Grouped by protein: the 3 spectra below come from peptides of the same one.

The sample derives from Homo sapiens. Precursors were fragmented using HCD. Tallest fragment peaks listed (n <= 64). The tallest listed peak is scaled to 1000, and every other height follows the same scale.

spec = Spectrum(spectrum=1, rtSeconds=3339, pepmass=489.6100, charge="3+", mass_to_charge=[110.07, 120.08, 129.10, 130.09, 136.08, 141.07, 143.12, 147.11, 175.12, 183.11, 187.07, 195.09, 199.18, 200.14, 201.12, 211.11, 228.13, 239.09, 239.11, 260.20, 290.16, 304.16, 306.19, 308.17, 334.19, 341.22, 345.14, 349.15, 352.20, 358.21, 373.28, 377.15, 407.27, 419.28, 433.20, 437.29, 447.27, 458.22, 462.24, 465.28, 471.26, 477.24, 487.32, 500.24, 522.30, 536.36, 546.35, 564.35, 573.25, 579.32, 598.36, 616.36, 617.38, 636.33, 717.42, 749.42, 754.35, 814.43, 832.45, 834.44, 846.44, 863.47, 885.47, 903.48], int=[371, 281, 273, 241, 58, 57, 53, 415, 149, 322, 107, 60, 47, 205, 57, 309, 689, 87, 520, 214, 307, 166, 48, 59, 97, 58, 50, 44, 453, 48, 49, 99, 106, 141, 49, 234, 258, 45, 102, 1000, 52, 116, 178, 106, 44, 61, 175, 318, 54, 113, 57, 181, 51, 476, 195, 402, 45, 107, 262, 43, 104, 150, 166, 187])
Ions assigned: y(1) +K (147.11); y(2) +L (260.20); y(3) +L (373.28); y(4) +N (487.32); y(5) +E (616.36); y(6) +T (717.42); y(7) +D (832.45); y(8) +A (903.48); b(2) +HT (239.11); b(3) +L (352.20); b(4) +I (465.28); b(5) +V (564.35); y(1)-H2O (129.10); y(1)-NH3 (130.09); y(5)-H2O (598.36); y(7)-H2O (814.43); y(8)-H2O (885.47); b(3)-H2O (334.19); b(4)-H2O (447.27); b(6)-H2O (617.38); a(4) (437.29); a(5) (536.36); internal AD (187.07); internal NL-CO (200.14); internal NL (228.13); internal NLL (341.22); internal TEN (345.14); internal TENL (458.22); imm(H) (110.07)
Assignment: HTLIVADTENLLK (almost certain)

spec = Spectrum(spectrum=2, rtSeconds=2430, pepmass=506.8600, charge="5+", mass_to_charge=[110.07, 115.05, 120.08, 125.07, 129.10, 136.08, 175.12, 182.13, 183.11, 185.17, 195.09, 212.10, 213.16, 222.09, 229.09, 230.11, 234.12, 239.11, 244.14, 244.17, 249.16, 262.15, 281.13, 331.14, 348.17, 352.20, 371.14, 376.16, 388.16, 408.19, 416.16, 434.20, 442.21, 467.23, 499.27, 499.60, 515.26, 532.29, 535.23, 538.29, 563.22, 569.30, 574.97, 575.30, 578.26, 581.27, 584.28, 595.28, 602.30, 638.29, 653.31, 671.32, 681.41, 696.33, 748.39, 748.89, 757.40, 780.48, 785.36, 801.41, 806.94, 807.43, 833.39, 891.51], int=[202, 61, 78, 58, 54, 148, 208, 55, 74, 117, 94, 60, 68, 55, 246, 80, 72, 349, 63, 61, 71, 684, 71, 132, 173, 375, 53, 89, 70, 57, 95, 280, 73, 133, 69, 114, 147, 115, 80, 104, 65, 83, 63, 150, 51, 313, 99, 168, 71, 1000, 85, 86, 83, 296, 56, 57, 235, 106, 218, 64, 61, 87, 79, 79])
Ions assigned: y(1) +R (175.12); y(3) +YE (467.23); y(4) +Q (595.28); y(5) +T (696.33); y(6) +H (833.39); y(12)²⁺ (757.40); y(13)²⁺ +V (806.94); y(13)³⁺ (538.29); b(2) +TH (239.11); b(3) +L (352.20); b(4) +Y (515.26); b(5) +S (602.30); y(4)-NH3 (578.26); y(6)-H2O²⁺ (408.19); y(12)-H2O²⁺ (748.39); y(12)-NH3²⁺ (748.89); b(5)-H2O (584.28); b(6)-H2O (671.32); imm(H) (110.07); imm(Y) (136.08); y(13)²⁺ 13C (807.43)
Assignment: THLYSSTQVSVRPLQHTQYER (almost certain)

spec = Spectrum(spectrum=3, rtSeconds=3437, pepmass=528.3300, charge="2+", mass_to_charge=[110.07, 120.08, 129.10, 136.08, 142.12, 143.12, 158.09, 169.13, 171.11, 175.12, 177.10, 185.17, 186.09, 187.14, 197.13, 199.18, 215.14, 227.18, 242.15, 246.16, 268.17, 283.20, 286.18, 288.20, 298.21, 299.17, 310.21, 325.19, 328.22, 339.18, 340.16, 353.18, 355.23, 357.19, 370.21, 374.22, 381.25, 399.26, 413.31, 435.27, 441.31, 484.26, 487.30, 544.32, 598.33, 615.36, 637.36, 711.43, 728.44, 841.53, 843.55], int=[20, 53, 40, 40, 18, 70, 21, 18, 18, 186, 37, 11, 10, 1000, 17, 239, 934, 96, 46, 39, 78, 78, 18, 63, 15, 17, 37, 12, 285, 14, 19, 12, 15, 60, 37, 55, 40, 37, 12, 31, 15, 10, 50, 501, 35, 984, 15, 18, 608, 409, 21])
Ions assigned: y(1) +R (175.12); y(2) +A (246.16); y(3) +Q (374.22); y(4) +L (487.30); y(5) +G (544.32); y(6) +A (615.36); y(7) +I (728.44); y(8) +L (841.53); b(2) +TL (215.14); b(3) +L (328.22); b(4) +I (441.31); y(1)-NH3 (158.09); y(3)-NH3 (357.19); y(6)-NH3 (598.33); b(2)-H2O (197.13); b(3)-H2O (310.21); a(2) (187.14); a(4) (413.31); internal GL-CO (143.12); internal GL (171.11); internal LL-CO (199.18); internal LL (227.18); internal LQ (242.15); internal LIA (298.21); internal GLQ (299.17); internal LIAG (355.23); internal AGLQ (370.21)
Assignment: TLLIAGLQAR (almost certain)

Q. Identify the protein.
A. Dolichyl-diphosphooligosaccharide--protein glycosyltransferase 48 kDa subunit (DDOST, P39656).

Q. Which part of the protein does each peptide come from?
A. HTLIVADTENLLK (170-182), TLLIAGLQAR (241-250), THLYSSTQVSVRPLQHTQYER (400-420).

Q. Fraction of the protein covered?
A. 44 of 456 residues, which is 10%.